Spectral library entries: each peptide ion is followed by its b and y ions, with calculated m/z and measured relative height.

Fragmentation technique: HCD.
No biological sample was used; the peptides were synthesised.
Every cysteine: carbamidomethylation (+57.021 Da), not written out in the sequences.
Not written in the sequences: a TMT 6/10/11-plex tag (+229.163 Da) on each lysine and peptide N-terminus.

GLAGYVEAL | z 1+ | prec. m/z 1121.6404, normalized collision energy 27
mz[287.19]=6 = b(1)
mz[400.28]=27 = b(2)
mz[471.31]=39 = b(3)
mz[528.33]=25 = b(4)
mz[691.40]=80 = b(5)
mz[722.37]=2 = y(7)
mz[790.47]=89 = b(6)
mz[835.46]=1 = y(8)
mz[919.51]=100 = b(7)
mz[990.55]=80 = b(8)

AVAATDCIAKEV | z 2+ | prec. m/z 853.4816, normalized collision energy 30
mz[301.21]=86 = b(1)
mz[400.28]=89 = b(2)
mz[471.31]=77 = b(3)
mz[542.35]=53 = b(4)
mz[604.39]=25 = y(3)
mz[643.40]=14 = b(5)
mz[675.42]=36 = y(4)
mz[730.42]=74 = b(10)^2
mz[758.42]=67 = b(6)
mz[788.51]=12 = y(5)
mz[794.94]=100 = b(11)^2
mz[918.46]=14 = b(7)
mz[948.54]=55 = y(6)
mz[1031.54]=18 = b(8)
mz[1063.57]=19 = y(7)
mz[1102.58]=12 = b(9)
mz[1164.61]=28 = y(8)
mz[1235.65]=32 = y(9)
mz[1306.69]=47 = y(10)
mz[1405.76]=27 = y(11)

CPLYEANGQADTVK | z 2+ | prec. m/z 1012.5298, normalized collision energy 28
mz[376.28]=58 = y(1)
mz[390.20]=100 = b(1)
mz[475.34]=12 = y(2)
mz[576.39]=67 = y(3)
mz[600.34]=19 = b(3)
mz[691.42]=11 = y(4)
mz[762.46]=12 = y(5)
mz[763.40]=21 = b(4)
mz[817.93]=15 = y(13)^2
mz[892.44]=23 = b(5)
mz[947.54]=11 = y(7)
mz[1061.58]=13 = y(8)
mz[1077.52]=8 = b(7)
mz[1132.62]=10 = y(9)
mz[1261.66]=10 = y(10)
mz[1333.64]=4 = b(10)
mz[1448.67]=9 = b(11)
mz[1549.72]=8 = b(12)
mz[1634.86]=7 = y(13)